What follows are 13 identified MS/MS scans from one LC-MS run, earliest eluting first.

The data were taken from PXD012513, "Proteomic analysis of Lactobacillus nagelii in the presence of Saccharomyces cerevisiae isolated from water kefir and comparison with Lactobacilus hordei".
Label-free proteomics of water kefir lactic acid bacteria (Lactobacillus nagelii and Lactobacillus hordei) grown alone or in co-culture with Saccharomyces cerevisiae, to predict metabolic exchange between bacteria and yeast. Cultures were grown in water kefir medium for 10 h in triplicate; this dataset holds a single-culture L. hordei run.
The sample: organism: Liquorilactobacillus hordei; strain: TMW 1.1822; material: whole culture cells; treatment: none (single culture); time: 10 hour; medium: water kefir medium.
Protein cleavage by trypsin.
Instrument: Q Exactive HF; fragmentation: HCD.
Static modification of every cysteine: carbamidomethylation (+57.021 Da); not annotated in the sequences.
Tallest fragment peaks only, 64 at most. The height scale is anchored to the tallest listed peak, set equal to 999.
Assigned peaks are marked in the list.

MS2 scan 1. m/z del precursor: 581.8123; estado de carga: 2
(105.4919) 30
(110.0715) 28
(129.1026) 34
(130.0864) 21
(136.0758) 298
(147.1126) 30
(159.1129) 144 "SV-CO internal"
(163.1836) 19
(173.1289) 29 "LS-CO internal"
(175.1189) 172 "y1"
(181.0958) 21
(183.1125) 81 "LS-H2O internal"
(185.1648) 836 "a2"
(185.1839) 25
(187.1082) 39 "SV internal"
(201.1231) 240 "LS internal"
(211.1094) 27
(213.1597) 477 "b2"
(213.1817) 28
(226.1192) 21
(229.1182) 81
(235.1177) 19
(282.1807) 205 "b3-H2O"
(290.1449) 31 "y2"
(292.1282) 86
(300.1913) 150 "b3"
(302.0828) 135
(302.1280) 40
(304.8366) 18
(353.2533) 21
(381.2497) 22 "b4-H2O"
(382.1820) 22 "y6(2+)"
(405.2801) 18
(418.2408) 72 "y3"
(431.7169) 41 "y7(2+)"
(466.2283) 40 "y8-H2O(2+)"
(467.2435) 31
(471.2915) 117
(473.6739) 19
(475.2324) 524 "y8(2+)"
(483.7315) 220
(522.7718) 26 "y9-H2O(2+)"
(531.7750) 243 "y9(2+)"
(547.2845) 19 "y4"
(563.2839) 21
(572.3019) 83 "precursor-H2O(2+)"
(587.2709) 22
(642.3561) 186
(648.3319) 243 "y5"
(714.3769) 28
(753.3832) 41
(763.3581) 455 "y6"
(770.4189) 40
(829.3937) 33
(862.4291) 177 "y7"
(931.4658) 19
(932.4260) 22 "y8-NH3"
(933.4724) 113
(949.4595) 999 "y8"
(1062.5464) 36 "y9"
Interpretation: VLSVDTEKDR with an M+1 precursor (very high)
Molecular formula: C48H84N14O19
Calculated monoisotopic mass: 1160.6037 Da
Share of listed intensity explained: 74%
Protein match: 30S ribosomal protein S1 (BSQ49_06375, A0A3S6QPJ1)
Organism: Liquorilactobacillus hordei

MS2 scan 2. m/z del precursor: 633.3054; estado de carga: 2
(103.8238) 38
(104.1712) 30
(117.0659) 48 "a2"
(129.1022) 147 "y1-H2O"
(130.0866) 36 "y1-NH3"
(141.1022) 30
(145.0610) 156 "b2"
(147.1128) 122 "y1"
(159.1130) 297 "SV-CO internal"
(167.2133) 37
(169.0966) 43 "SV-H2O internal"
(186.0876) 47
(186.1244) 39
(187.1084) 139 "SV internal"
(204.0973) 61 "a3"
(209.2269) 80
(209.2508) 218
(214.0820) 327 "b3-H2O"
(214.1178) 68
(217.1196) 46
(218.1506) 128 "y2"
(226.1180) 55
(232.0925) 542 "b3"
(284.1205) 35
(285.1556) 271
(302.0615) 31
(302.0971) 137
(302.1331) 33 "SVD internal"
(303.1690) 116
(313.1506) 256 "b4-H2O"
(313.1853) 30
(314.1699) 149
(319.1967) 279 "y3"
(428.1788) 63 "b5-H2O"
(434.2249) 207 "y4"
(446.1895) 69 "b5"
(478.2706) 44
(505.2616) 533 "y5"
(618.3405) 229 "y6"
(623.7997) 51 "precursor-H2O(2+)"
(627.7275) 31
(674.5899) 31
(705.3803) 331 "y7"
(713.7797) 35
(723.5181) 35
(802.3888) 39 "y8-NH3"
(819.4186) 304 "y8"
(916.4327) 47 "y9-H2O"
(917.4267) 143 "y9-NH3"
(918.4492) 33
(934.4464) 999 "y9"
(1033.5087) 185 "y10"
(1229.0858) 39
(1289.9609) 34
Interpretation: SGSVDNSIADTAK with an M+1 precursor (very high)
Molecular formula: C50H85N15O23
Calculated monoisotopic mass: 1263.5943 Da
Share of listed intensity explained: 77%
Protein match: Chromosome partitioning protein (BSQ49_12305, A0A3Q8CAR7)
Organism: Liquorilactobacillus hordei

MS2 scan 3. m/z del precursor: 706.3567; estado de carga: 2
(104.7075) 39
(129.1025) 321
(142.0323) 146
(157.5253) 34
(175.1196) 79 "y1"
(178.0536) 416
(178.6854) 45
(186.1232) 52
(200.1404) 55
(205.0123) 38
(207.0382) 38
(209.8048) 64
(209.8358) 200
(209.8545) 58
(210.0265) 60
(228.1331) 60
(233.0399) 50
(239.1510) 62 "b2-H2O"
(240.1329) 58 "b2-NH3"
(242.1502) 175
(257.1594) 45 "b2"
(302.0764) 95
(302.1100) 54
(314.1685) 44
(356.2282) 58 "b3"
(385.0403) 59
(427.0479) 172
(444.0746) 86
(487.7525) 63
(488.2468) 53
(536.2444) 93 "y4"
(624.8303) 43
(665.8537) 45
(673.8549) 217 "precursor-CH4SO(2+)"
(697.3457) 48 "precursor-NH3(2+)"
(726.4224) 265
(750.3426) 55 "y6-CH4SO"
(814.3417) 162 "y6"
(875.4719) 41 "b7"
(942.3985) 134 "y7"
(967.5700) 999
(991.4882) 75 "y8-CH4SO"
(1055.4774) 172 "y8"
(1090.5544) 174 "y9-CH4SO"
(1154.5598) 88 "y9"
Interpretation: KQVLQYDDVM[Oxidation]R with an M+1 precursor (very high)
Molecular formula: C60H99N17O20S
Calculated monoisotopic mass: 1409.6973 Da
Share of listed intensity explained: 29%

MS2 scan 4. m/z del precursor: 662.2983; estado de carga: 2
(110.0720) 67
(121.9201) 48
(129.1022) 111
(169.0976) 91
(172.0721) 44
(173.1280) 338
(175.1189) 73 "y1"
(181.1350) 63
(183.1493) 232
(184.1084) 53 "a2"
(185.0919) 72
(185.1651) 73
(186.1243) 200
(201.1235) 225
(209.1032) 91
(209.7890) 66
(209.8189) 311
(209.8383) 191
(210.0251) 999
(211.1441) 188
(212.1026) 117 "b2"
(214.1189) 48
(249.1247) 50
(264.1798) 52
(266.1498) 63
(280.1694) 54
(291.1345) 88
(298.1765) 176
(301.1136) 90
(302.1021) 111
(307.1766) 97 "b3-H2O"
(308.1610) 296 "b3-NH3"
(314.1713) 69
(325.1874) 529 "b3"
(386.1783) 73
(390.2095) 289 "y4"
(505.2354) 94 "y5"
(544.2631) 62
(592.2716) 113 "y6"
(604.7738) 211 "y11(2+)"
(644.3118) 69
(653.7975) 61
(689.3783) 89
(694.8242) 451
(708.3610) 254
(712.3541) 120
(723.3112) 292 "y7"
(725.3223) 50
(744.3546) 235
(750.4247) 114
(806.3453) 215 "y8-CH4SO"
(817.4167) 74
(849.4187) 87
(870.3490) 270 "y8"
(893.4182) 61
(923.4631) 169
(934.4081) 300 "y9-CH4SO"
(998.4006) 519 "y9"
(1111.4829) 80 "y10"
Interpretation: NPIQM[Oxidation]MSDSGAR with an M+1 precursor (high); NPIQMM[Oxidation]SDSGAR with an M+1 precursor (very low)
Molecular formula: C51H87N17O20S2
Calculated monoisotopic mass: 1321.5755 Da
Share of listed intensity explained: 36%

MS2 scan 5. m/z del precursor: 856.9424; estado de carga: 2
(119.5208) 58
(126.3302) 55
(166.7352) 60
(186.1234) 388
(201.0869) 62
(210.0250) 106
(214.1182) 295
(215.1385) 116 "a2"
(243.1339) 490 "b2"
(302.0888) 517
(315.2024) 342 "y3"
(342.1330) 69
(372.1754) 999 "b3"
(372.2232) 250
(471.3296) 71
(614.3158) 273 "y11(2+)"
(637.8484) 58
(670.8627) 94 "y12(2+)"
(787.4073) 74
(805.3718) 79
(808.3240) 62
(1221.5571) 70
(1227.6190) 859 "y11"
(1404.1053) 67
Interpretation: IEELPEDVKESQPAK with an M+1 precursor (high)
Molecular formula: C74H122N18O28
Calculated monoisotopic mass: 1710.8676 Da
Share of listed intensity explained: 58%
Protein match: Helicase (BSQ49_02180, A0A3Q8CX32)
Organism: Liquorilactobacillus hordei

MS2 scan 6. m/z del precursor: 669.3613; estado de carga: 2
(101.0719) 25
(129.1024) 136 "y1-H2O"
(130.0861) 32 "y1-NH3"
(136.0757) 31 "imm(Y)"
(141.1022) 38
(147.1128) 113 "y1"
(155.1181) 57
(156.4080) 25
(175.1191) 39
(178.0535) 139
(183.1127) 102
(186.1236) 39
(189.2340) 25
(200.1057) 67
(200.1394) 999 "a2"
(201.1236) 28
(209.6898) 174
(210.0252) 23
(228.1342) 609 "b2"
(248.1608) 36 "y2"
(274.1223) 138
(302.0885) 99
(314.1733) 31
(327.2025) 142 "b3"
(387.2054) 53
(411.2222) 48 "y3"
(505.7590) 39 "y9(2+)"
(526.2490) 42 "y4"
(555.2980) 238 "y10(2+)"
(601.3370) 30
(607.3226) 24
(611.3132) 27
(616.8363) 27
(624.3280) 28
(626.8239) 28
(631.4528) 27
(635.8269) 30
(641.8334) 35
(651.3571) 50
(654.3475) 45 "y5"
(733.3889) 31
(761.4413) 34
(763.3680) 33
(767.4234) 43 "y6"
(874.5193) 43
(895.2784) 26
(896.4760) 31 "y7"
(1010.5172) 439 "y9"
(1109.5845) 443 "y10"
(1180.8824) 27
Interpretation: NIVGGEIKDYTK with an M+1 precursor (very high)
Molecular formula: C59H97N15O20
Calculated monoisotopic mass: 1335.7034 Da
Share of listed intensity explained: 68%

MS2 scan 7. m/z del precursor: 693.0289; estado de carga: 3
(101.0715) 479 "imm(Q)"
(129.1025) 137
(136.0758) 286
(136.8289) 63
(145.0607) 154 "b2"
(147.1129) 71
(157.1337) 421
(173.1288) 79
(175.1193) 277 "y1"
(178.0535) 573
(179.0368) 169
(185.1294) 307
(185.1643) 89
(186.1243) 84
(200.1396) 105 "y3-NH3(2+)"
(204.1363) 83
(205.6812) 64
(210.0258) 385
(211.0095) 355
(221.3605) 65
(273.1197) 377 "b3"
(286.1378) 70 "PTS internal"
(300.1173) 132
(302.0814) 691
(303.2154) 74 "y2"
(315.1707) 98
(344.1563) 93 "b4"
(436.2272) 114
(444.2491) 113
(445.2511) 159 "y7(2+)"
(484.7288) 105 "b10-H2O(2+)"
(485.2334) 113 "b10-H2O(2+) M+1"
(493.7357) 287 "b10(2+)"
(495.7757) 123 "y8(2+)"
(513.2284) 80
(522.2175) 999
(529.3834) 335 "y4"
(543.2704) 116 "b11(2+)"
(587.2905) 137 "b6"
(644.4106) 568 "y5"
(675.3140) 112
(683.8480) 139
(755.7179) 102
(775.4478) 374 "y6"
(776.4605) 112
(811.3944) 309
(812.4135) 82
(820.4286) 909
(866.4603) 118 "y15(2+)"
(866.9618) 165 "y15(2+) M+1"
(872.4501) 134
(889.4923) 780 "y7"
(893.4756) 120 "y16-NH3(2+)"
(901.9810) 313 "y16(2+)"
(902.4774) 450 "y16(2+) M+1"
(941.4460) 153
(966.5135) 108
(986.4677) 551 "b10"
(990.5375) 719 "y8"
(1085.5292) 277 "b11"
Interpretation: SGQASRPTSNVTNMDILKR with an M+2 precursor (very high)
Molecular formula: C84H147N29O30S
Calculated monoisotopic mass: 2074.0589 Da
Share of listed intensity explained: 49%
Protein match: Cell cycle protein GpsB (gpsB, A0A3Q8C9V1)
Organism: Liquorilactobacillus hordei

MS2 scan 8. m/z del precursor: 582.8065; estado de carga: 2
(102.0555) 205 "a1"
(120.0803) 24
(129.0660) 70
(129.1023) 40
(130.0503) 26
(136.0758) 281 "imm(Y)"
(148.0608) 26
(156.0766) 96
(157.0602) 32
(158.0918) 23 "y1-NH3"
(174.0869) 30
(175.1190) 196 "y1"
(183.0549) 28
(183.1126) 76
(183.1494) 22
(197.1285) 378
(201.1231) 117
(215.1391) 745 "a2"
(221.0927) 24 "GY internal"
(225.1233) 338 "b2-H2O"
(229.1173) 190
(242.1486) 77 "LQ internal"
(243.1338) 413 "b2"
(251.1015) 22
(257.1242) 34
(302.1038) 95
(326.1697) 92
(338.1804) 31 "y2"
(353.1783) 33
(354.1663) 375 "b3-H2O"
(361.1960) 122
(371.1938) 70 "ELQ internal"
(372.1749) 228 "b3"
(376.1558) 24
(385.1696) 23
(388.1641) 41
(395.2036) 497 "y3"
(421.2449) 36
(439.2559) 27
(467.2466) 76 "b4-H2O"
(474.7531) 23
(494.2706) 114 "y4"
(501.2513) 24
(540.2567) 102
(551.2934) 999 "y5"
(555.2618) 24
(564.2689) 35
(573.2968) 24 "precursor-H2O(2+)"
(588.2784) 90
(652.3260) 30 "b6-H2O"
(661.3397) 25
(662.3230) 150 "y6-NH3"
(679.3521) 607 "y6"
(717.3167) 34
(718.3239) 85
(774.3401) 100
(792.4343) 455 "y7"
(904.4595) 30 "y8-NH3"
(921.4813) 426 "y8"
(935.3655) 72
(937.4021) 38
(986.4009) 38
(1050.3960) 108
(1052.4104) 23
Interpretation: ELELQGVGYR with an M+1 precursor (very high)
Molecular formula: C51H82N14O17
Calculated monoisotopic mass: 1162.5982 Da
Share of listed intensity explained: 72%
Protein match: Large ribosomal subunit protein uL6 (rplF, A0A3Q8CJL7)
Organism: Liquorilactobacillus hordei

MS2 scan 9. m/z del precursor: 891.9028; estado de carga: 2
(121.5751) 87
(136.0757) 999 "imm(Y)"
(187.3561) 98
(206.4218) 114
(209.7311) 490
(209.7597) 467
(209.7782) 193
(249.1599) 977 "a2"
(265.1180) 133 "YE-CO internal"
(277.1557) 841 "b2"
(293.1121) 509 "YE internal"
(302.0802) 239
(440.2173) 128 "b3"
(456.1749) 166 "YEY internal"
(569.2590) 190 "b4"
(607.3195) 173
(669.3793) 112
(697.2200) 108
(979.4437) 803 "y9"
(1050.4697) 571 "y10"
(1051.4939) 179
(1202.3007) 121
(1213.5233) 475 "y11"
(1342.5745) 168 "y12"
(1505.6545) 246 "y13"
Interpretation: YIYEYAGMSDEEIAK with an M+1 precursor (high)
Molecular formula: C80H116N16O28S
Calculated monoisotopic mass: 1780.7866 Da
Share of listed intensity explained: 72%
Protein match: Glutamate--tRNA ligase (gltX, A0A3S6QSF0)
Organism: Liquorilactobacillus hordei

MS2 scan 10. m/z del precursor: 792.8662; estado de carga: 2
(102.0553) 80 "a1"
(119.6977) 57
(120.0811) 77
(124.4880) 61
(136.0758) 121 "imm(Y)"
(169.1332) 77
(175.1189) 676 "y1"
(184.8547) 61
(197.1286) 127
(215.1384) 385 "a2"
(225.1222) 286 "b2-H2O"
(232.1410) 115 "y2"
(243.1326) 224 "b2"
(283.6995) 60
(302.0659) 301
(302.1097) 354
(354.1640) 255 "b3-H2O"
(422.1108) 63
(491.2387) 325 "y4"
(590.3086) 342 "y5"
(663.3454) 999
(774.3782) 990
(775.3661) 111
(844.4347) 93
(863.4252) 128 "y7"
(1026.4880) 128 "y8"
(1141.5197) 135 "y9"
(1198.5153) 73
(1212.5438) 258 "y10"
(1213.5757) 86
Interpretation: ELEADYCIVCVGR with an M+1 precursor (very high)
Molecular formula: C66H106N18O23S2
Calculated monoisotopic mass: 1582.7120 Da
Share of listed intensity explained: 49%
Protein match: Dihydrolipoyl dehydrogenase (BSQ49_00280, A0A3Q8C8C0)
Organism: Liquorilactobacillus hordei

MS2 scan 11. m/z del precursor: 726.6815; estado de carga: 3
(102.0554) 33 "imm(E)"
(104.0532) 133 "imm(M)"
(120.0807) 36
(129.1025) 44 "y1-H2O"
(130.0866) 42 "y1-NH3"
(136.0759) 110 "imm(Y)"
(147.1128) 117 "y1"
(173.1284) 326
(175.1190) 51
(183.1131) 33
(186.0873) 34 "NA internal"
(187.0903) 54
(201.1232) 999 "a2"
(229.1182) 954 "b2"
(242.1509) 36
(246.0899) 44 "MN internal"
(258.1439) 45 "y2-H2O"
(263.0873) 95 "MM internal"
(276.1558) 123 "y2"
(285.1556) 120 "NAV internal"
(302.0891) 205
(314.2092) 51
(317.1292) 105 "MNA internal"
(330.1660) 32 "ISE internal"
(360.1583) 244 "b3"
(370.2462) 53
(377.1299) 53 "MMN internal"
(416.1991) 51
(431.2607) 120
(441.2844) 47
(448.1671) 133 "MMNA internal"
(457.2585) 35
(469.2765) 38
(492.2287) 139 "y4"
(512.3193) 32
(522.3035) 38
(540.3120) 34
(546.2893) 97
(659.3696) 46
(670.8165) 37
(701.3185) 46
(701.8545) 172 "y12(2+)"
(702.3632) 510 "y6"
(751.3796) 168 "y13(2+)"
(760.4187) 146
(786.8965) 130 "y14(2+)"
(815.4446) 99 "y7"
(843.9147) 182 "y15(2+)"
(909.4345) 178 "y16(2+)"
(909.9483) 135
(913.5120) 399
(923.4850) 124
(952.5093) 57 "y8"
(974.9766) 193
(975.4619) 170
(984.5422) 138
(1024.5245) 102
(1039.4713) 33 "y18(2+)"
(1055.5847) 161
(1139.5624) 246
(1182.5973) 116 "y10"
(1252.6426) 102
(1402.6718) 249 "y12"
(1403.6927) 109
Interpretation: VEMMNAVGYTEHLPISEEK with an M+1 precursor (very high)
Molecular formula: C94H149N23O32S2
Calculated monoisotopic mass: 2176.0180 Da
Share of listed intensity explained: 61%
Protein match: Zinc-type alcohol dehydrogenase-like protein (BSQ49_04510, A0A3S6QNI8)
Organism: Liquorilactobacillus hordei

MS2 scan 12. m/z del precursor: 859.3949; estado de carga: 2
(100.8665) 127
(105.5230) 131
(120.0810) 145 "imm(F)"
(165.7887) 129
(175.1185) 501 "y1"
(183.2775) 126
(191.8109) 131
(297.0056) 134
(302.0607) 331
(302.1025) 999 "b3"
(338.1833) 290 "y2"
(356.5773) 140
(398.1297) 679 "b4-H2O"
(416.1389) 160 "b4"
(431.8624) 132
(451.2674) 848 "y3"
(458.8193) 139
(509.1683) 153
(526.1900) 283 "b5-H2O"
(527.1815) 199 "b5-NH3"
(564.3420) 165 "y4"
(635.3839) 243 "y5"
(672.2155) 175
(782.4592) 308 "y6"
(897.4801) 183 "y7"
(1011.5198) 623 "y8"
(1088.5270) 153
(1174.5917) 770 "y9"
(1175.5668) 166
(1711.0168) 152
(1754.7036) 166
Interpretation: EN[Deamidated]GNQYNDFAILYR (high); ENGN[Deamidated]QYNDFAILYR (very low)
Molecular formula: C76H108N20O26
Calculated monoisotopic mass: 1716.7744 Da
Share of listed intensity explained: 72%
Protein match: ATP-dependent DNA helicase (BSQ49_01895, A0A3Q8CAJ6)
Organism: Liquorilactobacillus hordei

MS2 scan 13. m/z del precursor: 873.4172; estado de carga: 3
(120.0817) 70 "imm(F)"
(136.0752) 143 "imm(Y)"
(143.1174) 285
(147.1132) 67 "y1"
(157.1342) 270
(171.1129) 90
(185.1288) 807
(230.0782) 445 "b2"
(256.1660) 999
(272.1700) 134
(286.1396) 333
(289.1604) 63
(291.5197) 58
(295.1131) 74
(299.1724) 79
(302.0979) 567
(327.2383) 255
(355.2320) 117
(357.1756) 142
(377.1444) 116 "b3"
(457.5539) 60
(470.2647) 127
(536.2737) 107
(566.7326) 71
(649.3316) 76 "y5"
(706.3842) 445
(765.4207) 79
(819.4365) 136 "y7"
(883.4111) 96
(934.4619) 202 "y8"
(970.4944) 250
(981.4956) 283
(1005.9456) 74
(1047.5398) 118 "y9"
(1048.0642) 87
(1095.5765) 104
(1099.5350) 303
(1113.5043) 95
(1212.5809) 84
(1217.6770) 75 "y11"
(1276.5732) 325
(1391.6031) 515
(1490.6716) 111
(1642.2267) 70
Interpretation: DNFM[Oxidation]TAQQAVDYGLIDGIMENKK with an M+1 precursor (high)
Molecular formula: C112H177N29O39S2
Calculated monoisotopic mass: 2616.2200 Da
Share of listed intensity explained: 16%
Protein match: ATP-dependent Clp protease proteolytic subunit (clpP, A0A3S6QMX2)
Organism: Liquorilactobacillus hordei